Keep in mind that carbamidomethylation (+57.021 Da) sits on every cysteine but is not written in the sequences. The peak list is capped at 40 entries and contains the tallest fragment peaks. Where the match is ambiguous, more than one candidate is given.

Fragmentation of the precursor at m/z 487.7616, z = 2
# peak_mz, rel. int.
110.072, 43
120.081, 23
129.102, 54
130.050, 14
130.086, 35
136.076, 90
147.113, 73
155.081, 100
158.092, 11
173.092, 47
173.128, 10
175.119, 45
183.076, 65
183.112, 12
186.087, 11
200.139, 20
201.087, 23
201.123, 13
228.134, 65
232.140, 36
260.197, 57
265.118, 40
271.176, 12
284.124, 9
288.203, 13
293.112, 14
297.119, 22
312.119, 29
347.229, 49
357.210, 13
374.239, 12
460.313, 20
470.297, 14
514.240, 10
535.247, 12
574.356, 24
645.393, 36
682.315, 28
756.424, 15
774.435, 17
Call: EAEANLSLK
Match confidence: 0.99
Modified residues: none | Chemical formula: C41H71N11O16 | Precursor mass error: +0.6 ppm | Matched intensity: 44% | Bonds covered: 7 of 8 | Observed mass: 973.509 Da | Order taken from the database: E1-A2
Ions assigned: 147.11 y1, 260.20 y2, 347.23 y3, 460.31 y4, 574.36 y5, 645.39 y6, 774.44 y7, 201.09 b2, 129.10 y1-H2O, 130.09 y1-NH3, 756.42 y7-H2O, 183.08 b2-H2O, 312.12 b3-H2O, 173.09 a2

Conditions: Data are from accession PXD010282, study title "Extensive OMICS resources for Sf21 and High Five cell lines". Species in the dataset: Spodoptera frugiperda and Trichoplusia ni. Conditions of this sample: strain: Sf21; material: cells; extract: tryptic peptides, high pH reversed-phase prefractionated; method: MaxQuant Andromeda peak list, HCD FTMS. The peptides come from proteins digested with trypsin. Fragment m/z values are singly charged equivalents where a charge could be assigned, and as recorded otherwise.